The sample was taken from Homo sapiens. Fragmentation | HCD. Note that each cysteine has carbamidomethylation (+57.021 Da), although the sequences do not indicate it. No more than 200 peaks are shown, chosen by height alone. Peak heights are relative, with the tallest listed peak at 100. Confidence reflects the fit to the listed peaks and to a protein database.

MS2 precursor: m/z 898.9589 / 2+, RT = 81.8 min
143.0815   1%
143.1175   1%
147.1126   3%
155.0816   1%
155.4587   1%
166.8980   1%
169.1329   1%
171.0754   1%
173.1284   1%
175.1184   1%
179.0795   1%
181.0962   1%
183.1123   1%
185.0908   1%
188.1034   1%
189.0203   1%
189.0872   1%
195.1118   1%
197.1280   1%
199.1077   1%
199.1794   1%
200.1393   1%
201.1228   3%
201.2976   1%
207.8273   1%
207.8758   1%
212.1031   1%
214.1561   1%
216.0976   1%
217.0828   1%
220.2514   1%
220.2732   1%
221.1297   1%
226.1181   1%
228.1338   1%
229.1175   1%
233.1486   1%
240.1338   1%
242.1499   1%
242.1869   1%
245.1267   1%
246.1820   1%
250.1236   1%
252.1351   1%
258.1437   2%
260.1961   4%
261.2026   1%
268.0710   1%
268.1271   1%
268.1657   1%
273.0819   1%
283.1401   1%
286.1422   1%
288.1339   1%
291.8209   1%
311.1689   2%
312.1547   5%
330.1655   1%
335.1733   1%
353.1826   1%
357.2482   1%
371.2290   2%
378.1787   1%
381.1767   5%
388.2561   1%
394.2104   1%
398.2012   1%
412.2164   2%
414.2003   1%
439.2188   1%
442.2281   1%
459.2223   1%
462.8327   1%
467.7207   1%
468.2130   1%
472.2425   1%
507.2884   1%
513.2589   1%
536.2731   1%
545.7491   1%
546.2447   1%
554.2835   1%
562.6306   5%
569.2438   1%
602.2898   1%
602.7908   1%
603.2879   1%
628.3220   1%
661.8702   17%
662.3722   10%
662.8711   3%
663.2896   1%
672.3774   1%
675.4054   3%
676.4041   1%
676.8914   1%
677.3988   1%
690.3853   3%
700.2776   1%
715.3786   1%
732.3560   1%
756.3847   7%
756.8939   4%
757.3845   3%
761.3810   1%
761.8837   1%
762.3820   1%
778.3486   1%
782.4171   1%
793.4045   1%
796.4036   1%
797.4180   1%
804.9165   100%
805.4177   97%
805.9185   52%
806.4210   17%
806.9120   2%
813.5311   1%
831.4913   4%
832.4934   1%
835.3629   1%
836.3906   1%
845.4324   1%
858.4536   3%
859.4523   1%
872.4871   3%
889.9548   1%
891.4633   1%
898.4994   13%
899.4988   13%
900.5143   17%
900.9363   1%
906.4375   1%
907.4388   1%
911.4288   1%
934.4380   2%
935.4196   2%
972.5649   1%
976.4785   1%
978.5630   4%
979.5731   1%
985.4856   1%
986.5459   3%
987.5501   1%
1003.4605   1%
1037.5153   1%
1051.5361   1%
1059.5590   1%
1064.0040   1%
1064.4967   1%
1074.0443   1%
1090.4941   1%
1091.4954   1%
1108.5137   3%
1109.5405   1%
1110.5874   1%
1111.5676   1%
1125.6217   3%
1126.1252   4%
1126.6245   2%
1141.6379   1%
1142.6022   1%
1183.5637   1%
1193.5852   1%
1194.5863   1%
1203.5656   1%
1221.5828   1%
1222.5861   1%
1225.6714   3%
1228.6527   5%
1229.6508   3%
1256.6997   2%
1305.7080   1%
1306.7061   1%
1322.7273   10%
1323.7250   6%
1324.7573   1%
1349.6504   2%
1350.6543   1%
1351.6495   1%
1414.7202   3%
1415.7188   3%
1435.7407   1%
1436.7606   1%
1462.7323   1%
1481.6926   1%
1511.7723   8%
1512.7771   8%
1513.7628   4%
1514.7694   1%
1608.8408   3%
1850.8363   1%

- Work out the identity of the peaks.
  - y1, 147.1126
- PG internal, 155.0816
- b2-18, 171.0754
- SL-28 internal, 173.1284
- TP-18 internal, 181.0962
- SL-18 internal, 183.1123
- b2, 189.0872
- PP internal, 195.1118
- TP internal, 199.1077
- SL internal, 201.1228
- LQ-28 internal, 214.1561
- ES internal, 217.0828
- LQ internal, 242.1499
- y2-18, 242.1869
- PPG internal, 252.1351
- a3, 258.1437
- y2, 260.1961
- y2 isotope, 261.2026
- b3-18, 268.1271
- b3, 286.1422
- TPPG internal, 353.1826
- y3-17, 371.2290
- PPGE internal, 381.1767
- y3, 388.2561
- y6, 675.4054
- y6 isotope, 676.4041
- y14^2, 756.3847
- y15-17^2, 796.4036
- y15^2, 804.9165
- y15^2 isotope, 805.4177
- y15^2 2nd isotope, 805.9185
- y15^2 3rd isotope, 806.4210
- y8, 831.4913
- y8 isotope, 832.4934
- precursor-18^2, 889.9548
- y9, 978.5630
- y9 isotope, 979.5731
- y10, 1141.6379
- y11, 1228.6527
- y11 isotope, 1229.6508
- y13, 1414.7202
- y13 isotope, 1415.7188
- y14, 1511.7723
- y14 isotope, 1512.7771
- y15, 1608.8408

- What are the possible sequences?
  1. STPPGESYFGVSSLQLK [0.99]

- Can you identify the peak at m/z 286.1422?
  Assignment for m/z 286.1422: b3, i.e. the first 3 residues (STP), charge 1+.

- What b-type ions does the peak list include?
  b2 and b3.

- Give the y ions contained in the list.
  y1, y2, y3, y6, y8, y9, y10, y11, y13, y14 and y15.